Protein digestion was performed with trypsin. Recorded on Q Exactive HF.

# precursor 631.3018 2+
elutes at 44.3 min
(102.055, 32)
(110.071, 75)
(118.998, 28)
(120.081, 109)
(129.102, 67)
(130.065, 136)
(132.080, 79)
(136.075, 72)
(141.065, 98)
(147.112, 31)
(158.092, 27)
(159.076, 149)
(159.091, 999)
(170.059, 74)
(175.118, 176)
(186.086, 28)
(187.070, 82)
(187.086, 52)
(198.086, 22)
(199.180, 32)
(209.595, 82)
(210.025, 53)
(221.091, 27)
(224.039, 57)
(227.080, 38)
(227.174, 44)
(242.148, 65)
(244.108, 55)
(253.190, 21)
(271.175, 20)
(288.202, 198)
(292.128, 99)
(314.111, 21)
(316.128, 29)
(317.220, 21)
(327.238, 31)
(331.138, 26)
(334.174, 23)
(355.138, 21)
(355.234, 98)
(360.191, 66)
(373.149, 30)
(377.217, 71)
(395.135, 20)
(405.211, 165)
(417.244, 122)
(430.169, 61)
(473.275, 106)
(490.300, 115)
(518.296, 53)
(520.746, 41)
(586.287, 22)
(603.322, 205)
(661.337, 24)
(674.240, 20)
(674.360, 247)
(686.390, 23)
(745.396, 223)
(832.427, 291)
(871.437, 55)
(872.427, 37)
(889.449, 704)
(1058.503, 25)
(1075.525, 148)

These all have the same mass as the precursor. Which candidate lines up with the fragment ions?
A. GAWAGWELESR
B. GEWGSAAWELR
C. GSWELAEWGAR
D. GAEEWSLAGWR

B.

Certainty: 0.99
Annotated peaks:
| m/z | ion |
|---|---|
| 102.055 | immonium E |
| 158.092 | y(1)-NH3 |
| 159.076 | a(2) |
| 159.091 | immonium W |
| 175.118 | y(1) |
| 187.070 | b(2) |
| 244.108 | int WG |
| 271.175 | y(2)-NH3 |
| 288.202 | y(2) |
| 316.128 | int EW |
| 331.138 | int WGS |
| 355.138 | b(3)-H2O |
| 373.149 | b(3) |
| 417.244 | y(3) |
| 430.169 | b(4) |
| 603.322 | y(4) |
| 674.360 | y(5) |
| 745.396 | y(6) |
| 832.427 | y(7) |
| 871.437 | y(8)-H2O |
| 872.427 | y(8)-NH3 |
| 889.449 | y(8) |
| 1058.503 | y(9)-NH3 |
| 1075.525 | y(9) |